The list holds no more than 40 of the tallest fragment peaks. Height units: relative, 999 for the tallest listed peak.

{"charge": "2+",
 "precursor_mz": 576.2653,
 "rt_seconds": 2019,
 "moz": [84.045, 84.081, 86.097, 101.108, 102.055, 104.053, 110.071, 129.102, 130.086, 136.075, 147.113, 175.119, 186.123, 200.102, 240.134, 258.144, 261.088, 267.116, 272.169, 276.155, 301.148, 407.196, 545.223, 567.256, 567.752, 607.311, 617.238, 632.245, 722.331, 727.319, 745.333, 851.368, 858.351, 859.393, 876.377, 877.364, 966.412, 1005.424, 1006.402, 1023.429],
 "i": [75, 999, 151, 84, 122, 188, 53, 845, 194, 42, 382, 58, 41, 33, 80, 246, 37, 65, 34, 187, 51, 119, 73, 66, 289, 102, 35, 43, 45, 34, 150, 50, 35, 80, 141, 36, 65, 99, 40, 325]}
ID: KGDEDSLMEK
Confidence: 0.99
Mods: none; Precursor error: -1.4 ppm; Matched intensity: 91%; Cleavages seen: 9 of 9; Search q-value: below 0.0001; Precursor neutral mass: 1150.516 Da; Residues whose order the peaks leave open: none
Assigned peaks:
84.045  imm(E-H2O)
84.081  imm(K-NH3)
86.097  imm(L/I)
101.108  a1
102.055  imm(E)
104.053  imm(M)
129.102  y1-H2O
130.086  y1-NH3
147.113  y1
186.123  b2
258.144  y2-H2O
261.088  internal ME
276.155  y2
301.148  b3
407.196  y3
545.223  b5
567.256  prec-H2O++
567.752  prec-NH3++
607.311  y5
632.245  b6
722.331  y6
727.319  b7-H2O
745.333  b7
851.368  y7
858.351  b8-H2O
876.377  b8
966.412  y8
1005.424  b9
1006.402  y9-NH3
1023.429  y9

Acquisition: The study's record names Homo sapiens and Mus musculus. Proteolysis was carried out with trypsin. The experiment used Q Exactive as its mass spectrometer.